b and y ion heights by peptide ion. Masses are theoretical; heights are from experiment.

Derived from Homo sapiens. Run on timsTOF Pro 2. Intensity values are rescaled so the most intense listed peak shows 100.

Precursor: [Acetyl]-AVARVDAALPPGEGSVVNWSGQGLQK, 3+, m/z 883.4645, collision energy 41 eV
363.201 43 b7^2
388.255 40 y3
445.277 93 y4
573.336 51 y5
608.328 100 y11^2
630.357 42 y6
654.357 46 b6
717.389 35 y7
725.394 37 b7
796.431 47 b8
870.439 77 y17^2
909.515 49 b9
962.500 13 y19^2
1017.511 43 y9
1116.580 35 y10
1131.069 31 b23^2
1359.702 38 y13
1532.807 50 b16

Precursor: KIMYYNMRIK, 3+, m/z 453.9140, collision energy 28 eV
260.197 16 y2
373.227 7 b3
416.298 8 y3
494.258 17 y7^2
550.773 100 b8^2
559.778 14 y8^2
607.315 15 b9^2
616.320 22 y9^2
944.437 10 b7
987.508 8 y7

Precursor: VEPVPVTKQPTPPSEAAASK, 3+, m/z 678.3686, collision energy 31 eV
229.118 31 b2
326.171 30 b3
425.239 37 b4
429.222 68 y9^2
447.256 30 y5
489.785 31 b9^2
522.292 25 b5
588.835 4 b11^2
637.361 39 b12^2
663.331 40 y7
706.873 39 y14^2
756.407 40 y15^2
760.384 28 y8
804.933 74 y16^2
857.436 26 y9
902.994 100 y18^2
958.484 21 y10
1055.537 25 y11
1176.662 24 b11
1311.690 14 y13

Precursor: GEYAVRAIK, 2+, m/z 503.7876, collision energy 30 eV
350.135 59 b3
487.335 15 y4
586.404 81 y5
657.441 73 y6
676.341 54 b6
747.378 47 b7
820.504 100 y7

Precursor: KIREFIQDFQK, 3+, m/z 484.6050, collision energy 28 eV
337.703 84 b5^2
394.245 65 b6^2
422.240 61 y3
458.274 54 b7^2
515.788 100 b8^2
527.330 49 b4
537.267 38 y4
589.322 90 b9^2
605.814 74 y9^2
653.351 73 b10^2
662.356 75 y10^2
665.325 26 y5
674.398 65 b5
778.409 28 y6
787.482 35 b6
915.541 23 b7
1030.568 34 b8
1177.636 10 b9

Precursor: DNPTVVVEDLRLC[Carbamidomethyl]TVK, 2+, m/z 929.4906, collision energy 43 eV
527.246 68 b5
620.344 65 y5
626.314 62 b6
725.383 81 b7
776.445 100 y6
889.529 72 y7
1004.556 46 y8
1133.598 33 y9
1232.667 49 y10
1331.735 29 y11

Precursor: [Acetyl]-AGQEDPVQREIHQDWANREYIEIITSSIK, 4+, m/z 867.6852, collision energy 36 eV
299.135 80 b3
324.700 70 y6^2
428.178 56 b4
535.309 42 y5
543.205 27 b5
648.393 49 y6
701.839 79 b12^2
739.326 51 b7
761.477 50 y7
765.868 100 b13^2
783.430 71 y13^2
818.949 69 y14^2
823.382 61 b14^2
867.384 81 b8
890.519 35 y8
911.989 40 y15^2
969.502 93 y16^2
1023.485 11 b9
1033.531 33 y17^2
1102.061 49 y18^2
1152.528 39 b10
1233.065 51 b20^2
1289.607 44 b21^2

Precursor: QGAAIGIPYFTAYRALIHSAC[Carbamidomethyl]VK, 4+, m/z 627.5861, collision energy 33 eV
257.124 37 b3
328.162 9 b4
407.716 22 y7^2
477.249 38 y4
498.267 29 b6
564.281 34 y5
611.351 28 b7
659.358 60 y11^2
694.877 29 y12^2
701.340 10 y6
745.401 27 y13^2
814.424 29 y7
818.935 74 y14^2
847.457 39 b16^2
871.467 20 b9
900.467 99 y15^2
903.999 27 b17^2
927.508 31 y8
948.993 100 y16^2
972.528 11 b18^2
1005.535 21 y17^2
1034.046 35 y18^2